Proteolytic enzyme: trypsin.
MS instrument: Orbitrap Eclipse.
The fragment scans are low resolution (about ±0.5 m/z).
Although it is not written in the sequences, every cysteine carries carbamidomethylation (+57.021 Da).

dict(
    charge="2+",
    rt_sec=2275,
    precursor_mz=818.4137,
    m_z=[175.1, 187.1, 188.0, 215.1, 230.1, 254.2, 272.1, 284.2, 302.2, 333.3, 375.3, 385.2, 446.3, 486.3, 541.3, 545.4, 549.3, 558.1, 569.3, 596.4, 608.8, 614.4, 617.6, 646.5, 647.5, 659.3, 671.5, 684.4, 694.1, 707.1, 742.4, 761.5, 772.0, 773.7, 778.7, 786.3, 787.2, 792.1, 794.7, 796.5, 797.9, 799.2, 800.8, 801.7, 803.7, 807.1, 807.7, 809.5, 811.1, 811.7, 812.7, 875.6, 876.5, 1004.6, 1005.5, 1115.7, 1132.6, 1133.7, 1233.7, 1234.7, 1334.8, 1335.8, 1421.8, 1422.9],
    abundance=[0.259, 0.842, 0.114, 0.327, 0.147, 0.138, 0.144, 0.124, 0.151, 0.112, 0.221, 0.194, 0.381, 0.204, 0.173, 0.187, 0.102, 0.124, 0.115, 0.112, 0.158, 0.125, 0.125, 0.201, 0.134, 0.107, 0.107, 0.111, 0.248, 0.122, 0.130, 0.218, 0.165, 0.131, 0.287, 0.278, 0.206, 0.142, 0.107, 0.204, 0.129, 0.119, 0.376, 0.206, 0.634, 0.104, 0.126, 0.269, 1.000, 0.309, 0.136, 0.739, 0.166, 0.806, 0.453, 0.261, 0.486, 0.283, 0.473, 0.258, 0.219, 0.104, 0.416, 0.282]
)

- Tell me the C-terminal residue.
  Residue: arginine (R).

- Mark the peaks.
  y1 +R 175.1, y3 +SI 375.3, y4 +A 446.3, y5 +V 545.4, y6 +T 646.5, y7 +D 761.5, y8 +N 875.6, y9 +E 1004.6, y10 +Q 1132.6, y11 +T 1233.7, y11++ 617.6, y12 +T 1334.8, y13 +S 1421.8, b2 +TL 215.1, b3 +S 302.2, b3-H2O 284.2, b5-H2O 486.3, b6-H2O 614.4, a2 187.1, precursor-H2O++ 809.5, y8 13C 876.5, y9 13C 1005.5, y10 13C 1133.7, y11 13C 1234.7, y12 13C 1335.8, y13 13C 1422.9

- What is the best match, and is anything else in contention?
  1. TLSTTQENDTVASIR (near certain, 99%)

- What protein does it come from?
  Uncharacterized protein (TGME49_273050, S8GA19), residues 75 to 89.